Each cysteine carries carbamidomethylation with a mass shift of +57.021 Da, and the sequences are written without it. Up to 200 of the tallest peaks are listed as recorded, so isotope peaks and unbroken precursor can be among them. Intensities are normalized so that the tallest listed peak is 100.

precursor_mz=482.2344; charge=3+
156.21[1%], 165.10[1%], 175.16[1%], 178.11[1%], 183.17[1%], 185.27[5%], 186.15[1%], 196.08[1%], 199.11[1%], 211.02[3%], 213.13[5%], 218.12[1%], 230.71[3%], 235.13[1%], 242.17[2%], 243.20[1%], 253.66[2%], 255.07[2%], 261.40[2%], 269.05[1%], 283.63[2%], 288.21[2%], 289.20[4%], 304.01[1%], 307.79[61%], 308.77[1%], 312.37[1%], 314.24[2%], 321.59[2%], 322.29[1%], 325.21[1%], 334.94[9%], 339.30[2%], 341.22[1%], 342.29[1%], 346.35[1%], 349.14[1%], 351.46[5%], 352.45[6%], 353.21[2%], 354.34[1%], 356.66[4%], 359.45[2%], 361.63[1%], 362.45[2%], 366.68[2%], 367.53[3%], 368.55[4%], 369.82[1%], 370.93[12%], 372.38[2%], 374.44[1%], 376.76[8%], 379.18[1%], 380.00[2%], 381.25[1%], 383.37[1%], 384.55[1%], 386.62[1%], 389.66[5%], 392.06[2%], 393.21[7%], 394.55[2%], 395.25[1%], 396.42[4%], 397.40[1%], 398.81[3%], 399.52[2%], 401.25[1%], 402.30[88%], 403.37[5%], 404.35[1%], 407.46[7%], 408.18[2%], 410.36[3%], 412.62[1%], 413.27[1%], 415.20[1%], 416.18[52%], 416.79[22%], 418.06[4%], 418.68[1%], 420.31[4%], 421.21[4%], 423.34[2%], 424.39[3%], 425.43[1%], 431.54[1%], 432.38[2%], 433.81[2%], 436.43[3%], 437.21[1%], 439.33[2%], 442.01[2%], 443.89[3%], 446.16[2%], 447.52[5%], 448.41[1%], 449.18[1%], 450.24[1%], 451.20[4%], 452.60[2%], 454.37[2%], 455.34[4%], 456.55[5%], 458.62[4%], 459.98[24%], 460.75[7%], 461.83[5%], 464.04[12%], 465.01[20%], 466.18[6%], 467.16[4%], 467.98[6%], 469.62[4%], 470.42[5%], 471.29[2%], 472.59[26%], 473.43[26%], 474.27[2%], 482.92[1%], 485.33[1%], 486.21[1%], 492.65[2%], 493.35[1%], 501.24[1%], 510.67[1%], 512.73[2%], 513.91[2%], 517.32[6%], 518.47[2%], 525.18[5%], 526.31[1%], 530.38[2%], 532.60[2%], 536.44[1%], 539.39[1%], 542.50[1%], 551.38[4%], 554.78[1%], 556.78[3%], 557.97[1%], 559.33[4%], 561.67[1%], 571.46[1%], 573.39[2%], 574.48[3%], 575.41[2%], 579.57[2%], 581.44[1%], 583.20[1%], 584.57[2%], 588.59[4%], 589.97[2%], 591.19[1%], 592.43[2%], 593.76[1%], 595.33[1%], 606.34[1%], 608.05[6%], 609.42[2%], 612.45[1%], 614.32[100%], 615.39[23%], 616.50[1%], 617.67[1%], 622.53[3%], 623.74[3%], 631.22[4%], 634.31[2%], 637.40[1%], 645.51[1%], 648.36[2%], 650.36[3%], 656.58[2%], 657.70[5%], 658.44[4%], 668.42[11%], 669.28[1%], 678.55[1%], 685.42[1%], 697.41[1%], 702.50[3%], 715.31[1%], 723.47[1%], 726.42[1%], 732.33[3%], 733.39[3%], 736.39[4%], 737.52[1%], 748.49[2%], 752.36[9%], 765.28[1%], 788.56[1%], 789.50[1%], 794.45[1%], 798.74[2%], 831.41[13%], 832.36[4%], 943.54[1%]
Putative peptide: VAHISCYPGPTDK
P(correct): 0.99
PTMs: only the fixed ones | Precursor mass error: -0.2 ppm | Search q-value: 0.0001 | Protein: Ribosomal protein L22p/L17e (Tb07.13M20.680, Q57Y86) | Location: 198-210 | Species: Trypanosoma brucei | Order not shown by the fragments: V1-I4, S5-C6, G9-K13
Matched peaks: 517.32: y5, 614.32: y6, 307.79: y6 2+, 421.21: b4, 668.42: b6, 334.94: b6 2+, 831.41: b7, 416.18: b7 2+, 465.01: b8 2+, 459.98: y4 or y8-H2O 2+, 518.47: y5 isotope, 615.39: y6 isotope, 669.28: b6 isotope, 832.36: b7 isotope

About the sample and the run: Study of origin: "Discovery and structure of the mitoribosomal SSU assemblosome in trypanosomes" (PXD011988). Species sampled: Trypanosoma brucei brucei TREU927. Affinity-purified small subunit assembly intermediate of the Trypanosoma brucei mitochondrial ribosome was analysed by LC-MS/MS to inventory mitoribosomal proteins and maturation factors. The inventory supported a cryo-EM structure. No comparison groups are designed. Recorded for this sample: strain: TREU927; material: affinity-purified mitoribosomal small subunit assembly intermediate. The proteins underwent trypsin digestion. Measurements were performed with LTQ Orbitrap Elite as the instrument. Fragment tolerance: 0.5 m/z.